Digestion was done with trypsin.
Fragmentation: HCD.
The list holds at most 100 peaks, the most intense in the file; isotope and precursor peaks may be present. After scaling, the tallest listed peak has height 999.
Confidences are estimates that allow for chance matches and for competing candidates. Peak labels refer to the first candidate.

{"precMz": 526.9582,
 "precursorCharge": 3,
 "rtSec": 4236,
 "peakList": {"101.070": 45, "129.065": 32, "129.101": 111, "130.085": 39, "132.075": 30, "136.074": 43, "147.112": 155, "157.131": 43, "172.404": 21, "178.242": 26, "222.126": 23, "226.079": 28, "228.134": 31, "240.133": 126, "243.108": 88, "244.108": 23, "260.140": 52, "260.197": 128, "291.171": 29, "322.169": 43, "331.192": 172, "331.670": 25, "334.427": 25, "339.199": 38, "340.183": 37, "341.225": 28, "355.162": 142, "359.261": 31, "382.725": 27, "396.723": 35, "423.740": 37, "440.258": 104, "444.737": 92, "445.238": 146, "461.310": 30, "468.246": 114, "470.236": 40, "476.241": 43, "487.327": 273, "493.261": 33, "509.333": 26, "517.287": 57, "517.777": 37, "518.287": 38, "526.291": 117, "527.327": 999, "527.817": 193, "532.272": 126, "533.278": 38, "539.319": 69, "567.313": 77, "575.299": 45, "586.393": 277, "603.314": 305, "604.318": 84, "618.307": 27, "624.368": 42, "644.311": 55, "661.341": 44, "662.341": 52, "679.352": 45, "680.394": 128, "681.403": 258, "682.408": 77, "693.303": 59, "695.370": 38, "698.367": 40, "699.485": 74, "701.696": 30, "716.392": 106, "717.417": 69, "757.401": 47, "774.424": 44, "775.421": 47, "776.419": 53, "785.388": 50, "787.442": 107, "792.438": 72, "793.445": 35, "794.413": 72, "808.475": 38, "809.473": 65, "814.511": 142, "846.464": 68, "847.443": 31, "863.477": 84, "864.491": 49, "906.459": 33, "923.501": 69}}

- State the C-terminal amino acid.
  Lysine, K.

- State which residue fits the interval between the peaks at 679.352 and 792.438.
  The difference is 113.086, which corresponds to leucine or isoleucine (L/I), residue mass 113.084.

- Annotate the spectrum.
  147.112 is y1+ +K, 331.192 is y3+ +PS, 445.238 is y4+ +N, 532.272 is y5+ +S, 603.314 is y6+ +A, 716.392 is y7+ +I, 787.442 is y8+ +A, 243.108 is b2+ +QN, 493.261 is b4+ +LH, 679.352 is b6+ +VS, 340.183 is b6++, 792.438 is b7+ +I, 396.723 is b7++, 863.477 is b8+ +A, 129.101 is y1-H2O+, 130.085 is y1-NH3+, 226.079 is b2-NH3+, 575.299 is b5-NH3+, 661.341 is b6-H2O+, 331.670 is b6-NH3++, 774.424 is b7-H2O+, 775.421 is b7-NH3+, 846.464 is b8-NH3+, 101.070 is a1+, 533.278 is y5+ iso1, 604.318 is y6+ iso1, 793.445 is b7+ iso1

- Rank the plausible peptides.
  QNLHVSIAIASNPSK
Confidence in the match: firm

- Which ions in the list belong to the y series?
  y1, y3, y4, y5, y6, y7 and y8.

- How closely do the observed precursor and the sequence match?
  m/z (calc) = 526.9581; error = +0.1 ppm.

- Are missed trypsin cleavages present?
  Zero missed sites.